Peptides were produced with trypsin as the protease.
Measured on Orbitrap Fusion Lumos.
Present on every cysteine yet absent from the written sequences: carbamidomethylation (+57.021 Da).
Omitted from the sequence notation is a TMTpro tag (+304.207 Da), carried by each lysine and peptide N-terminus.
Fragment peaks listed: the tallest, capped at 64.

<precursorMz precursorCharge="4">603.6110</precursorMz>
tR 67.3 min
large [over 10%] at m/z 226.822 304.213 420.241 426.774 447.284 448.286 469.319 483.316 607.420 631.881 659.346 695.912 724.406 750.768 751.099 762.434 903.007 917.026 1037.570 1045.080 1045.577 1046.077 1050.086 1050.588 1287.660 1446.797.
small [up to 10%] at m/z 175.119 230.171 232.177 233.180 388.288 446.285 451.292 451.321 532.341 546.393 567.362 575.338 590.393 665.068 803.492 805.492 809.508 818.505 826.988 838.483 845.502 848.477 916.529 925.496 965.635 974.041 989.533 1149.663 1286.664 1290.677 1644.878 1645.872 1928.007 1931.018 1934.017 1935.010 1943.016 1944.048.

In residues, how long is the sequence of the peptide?
Residues: 12.

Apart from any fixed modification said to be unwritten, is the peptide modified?
None to report.

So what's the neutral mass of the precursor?
Using (m/z − 1.00728) × 4, the mass is 2410.415 Da.

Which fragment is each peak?
175.119 y1
304.213 y2 2+
420.241 b1
426.774 b2 2+
483.316 b3 2+
567.362 b5 2+
575.338 y6 2+
590.393 y2-NH3
607.420 y2
631.881 b6 2+
695.912 b7 2+
818.505 y4-NH3
903.007 b10 2+
965.635 b3
1149.663 y6
1446.797 y9

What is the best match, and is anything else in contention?
DKIPAEQWLDKR 99%

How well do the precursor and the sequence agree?
Calc. m/z 603.6111, error -0.2 ppm.

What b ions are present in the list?
b1, b2, b3, b5, b6, b7 and b10.

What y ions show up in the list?
y1, y2, y6 and y9.